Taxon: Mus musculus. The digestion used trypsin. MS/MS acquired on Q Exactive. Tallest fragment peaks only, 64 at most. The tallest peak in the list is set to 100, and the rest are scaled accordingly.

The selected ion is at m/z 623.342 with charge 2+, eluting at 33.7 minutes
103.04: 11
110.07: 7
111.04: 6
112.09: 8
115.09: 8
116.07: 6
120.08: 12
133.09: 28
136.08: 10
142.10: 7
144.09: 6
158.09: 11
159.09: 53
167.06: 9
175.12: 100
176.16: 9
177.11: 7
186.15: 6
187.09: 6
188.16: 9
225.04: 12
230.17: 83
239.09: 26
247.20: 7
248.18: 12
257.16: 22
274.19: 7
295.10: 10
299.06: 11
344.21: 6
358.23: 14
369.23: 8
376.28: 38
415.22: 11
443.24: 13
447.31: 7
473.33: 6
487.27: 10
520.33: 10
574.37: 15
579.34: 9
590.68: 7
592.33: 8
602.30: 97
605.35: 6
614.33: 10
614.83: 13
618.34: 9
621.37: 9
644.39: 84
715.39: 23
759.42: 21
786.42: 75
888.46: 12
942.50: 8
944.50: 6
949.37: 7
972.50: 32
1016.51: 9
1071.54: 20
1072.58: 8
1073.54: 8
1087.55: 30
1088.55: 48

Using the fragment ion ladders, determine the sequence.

Given a precursor m/z of 623.342 and a charge of 2+, the neutral mass equals 1244.669 Da.

From the C-terminus, the y series, with water plus one proton (19.018) as its origin:
y1 175.12: +156.10 = R
y2 274.19: +99.07 = V
y 644.39: +370.20 = a gap, left open
y 759.42: +115.03 = D
y 888.46: +129.04 = E
Delta (MH+ - last y): 357.22 = Q with the terminal +229.16

b series from the N-terminal end, starting value H+ (1.007):
b1 358.23: +357.22 = Q with the terminal +229.16
b3 602.30: +244.07 = a gap consistent with D + E, or M(+15.99) + P
b5 786.42: +184.12 = a gap consistent with A + L/I
b6 972.50: +186.08 = W
Interval from the last b ion to the full peptide (MH+ less H2O): 255.17 = a gap consistent with R + V

Putting the steps together: [TMT6plex]-QED[184.12 Da]WVR. This is not a full sequence.

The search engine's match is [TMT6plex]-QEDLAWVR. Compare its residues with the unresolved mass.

The gap of 184.12 is LA, calculated 184.121.
The whole peptide comes to 1244.672 Da, against 1244.669 measured.

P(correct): 99%
What each peak is:
m/z 175.12: y1 +R
m/z 274.19: y2 +V
m/z 644.39: y5 +LAW
m/z 759.42: y6 +D
m/z 888.46: y7 +E
m/z 358.23: b1 +[TMT6plex]-Q
m/z 602.30: b3 +ED
m/z 786.42: b5 +LA
m/z 972.50: b6 +W
m/z 158.09: y1-NH3
m/z 257.16: y2-NH3
m/z 443.24: y3-NH3
m/z 944.50: a6
m/z 614.33: precursor-H2O^2+
m/z 614.83: precursor-NH3^2+
m/z 112.09: Imm-R-NH3
m/z 159.09: Imm-W
m/z 230.17: cleaved tag